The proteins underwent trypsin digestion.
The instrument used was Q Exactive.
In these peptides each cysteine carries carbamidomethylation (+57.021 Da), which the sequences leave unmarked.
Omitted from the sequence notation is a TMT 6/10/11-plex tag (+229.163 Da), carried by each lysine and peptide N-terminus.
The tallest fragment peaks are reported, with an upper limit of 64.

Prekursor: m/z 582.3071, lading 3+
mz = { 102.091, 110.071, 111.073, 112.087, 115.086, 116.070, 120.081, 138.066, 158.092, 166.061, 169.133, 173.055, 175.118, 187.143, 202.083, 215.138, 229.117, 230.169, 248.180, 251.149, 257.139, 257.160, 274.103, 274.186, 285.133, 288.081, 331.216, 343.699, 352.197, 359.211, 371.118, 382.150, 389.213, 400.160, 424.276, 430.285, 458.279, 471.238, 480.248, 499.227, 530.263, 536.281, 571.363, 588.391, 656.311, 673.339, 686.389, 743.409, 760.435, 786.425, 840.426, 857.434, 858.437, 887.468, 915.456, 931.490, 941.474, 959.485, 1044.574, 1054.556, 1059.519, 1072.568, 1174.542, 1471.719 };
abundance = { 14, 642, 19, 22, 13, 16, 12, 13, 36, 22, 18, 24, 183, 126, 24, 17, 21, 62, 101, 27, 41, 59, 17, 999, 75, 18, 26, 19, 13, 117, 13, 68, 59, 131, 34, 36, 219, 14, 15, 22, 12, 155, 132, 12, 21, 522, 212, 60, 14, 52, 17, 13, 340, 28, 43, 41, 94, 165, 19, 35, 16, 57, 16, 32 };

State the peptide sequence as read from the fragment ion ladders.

The precursor has m/z 582.3071 and charge 3+, which gives a neutral mass of 1743.899 Da.

y series from the C-terminal end, starting value H2O + H+ (19.018):
y1 175.118: +156.100 = R
y2 274.186: +99.068 = V
y3 389.213: +115.027 = D
y4 536.281: +147.068 = F
y5 673.339: +137.058 = H
y6 786.425: +113.086 = L/I
y7 887.468: +101.043 = T
y9 1059.519: +172.051 = maybe D + G; order not shown
y10 1174.542: +115.023 = D
Going from the last y ion to the whole peptide (MH+): 570.36 = a gap (residues unknown)

b series, read from the N-terminus, beginning at a proton (1.007):
b1 359.211: +358.204 = E with the terminal +229.16
b2 458.279: +99.068 = V
b3 571.363: +113.084 = L/I
b4 686.389: +115.026 = D
b5 743.409: +57.020 = G
b6 858.437: +115.028 = D
b7 959.485: +101.048 = T
b8 1072.568: +113.083 = L/I
b 1471.719: +399.151 = a gap (residues unknown)
Going from the last b ion to the whole peptide (MH+ minus water): 255.18 = maybe R + V; order not shown

The spectrum matches EVLDGDTIHFDVR, whose calculated mass is 1743.899 Da. The mass differences alone cannot distinguish L from I.

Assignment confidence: 99%
Peak annotations:
- imm. H, 110.071
- imm. H M+1, 111.073
- imm. R-17, 112.087
- imm. F, 120.081
- y1-17, 158.092
- internal DG, 173.055
- y1, 175.118
- internal TI-28, 187.143
- internal TI, 215.138
- internal LD, 229.117
- tag ion, 230.169
- internal IH, 251.149
- internal HF-28, 257.139
- y2-17, 257.160
- internal GDT, 274.103
- y2, 274.186
- internal HF, 285.133
- internal DGD, 288.081
- a1, 331.216
- internal TIH, 352.197
- b1, 359.211
- y3, 389.213
- internal HFD, 400.160
- a2, 430.285
- b2, 458.279
- internal HFDV, 499.227
- y9^2+, 530.263
- y4, 536.281
- b3, 571.363
- y5-17, 656.311
- y5, 673.339
- b4, 686.389
- b5, 743.409
- y6, 786.425
- b6-18, 840.426
- b6, 858.437
- y7, 887.468
- a7, 931.490
- b7-18, 941.474
- b7, 959.485
- a8, 1044.574
- b8-18, 1054.556
- y9, 1059.519
- b8, 1072.568
- y10, 1174.542
- b11, 1471.719